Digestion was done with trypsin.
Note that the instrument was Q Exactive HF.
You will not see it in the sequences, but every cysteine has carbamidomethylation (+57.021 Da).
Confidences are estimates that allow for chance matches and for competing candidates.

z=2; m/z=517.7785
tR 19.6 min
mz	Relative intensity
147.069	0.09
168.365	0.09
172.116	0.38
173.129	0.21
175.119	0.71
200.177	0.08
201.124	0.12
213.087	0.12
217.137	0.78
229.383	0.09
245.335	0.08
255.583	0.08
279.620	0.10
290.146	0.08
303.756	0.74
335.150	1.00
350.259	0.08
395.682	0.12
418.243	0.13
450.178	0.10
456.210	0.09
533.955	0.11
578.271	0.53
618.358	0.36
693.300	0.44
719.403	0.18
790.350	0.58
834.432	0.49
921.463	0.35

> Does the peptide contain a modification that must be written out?
The answer is no.

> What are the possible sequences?
LSDTSIKDR
Conf.: very high
Close rivals: -

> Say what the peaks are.
a2 (173.129), y1 (175.119), b2 (201.124), y2 (290.146), y3 (418.243), y5 (618.358), y6 (719.403), y7 (834.432), y8 (921.463)
Likely co-fragmented peptide: MLPDKDCR (2+, m/z 517.74): y2 (335.150), y3 (450.178), y4 (578.271), y5 (693.300), y6 (790.350)